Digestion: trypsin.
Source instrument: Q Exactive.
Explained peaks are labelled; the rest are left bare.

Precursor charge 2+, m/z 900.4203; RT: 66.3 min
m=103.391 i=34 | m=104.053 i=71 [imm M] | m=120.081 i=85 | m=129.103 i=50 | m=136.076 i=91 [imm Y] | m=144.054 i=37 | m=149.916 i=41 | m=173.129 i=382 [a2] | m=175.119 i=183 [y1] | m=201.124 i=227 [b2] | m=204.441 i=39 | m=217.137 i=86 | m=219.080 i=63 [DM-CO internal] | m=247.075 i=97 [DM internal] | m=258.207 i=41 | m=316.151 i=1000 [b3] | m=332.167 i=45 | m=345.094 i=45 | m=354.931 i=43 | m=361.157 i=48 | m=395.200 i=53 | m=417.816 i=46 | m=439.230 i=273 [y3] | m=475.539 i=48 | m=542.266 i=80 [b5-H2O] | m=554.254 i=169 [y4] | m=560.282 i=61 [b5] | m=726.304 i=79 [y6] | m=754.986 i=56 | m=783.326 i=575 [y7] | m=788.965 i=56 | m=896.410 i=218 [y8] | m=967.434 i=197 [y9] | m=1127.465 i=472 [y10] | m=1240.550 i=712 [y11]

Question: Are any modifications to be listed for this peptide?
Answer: Yes, this peptide has carbamidomethylation on C7.

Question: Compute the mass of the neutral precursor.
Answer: 1798.826 Da; that is (m/z − 1.00728) times 2.

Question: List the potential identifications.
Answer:
1) SIDMILC(+57.02)AIGGDDTYR, probability 99%

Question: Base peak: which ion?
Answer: The ion b3 gives the peak at m/z 316.151; it corresponds to the first 3 residues (SID), charge 1+.

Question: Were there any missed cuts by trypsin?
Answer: Zero missed sites.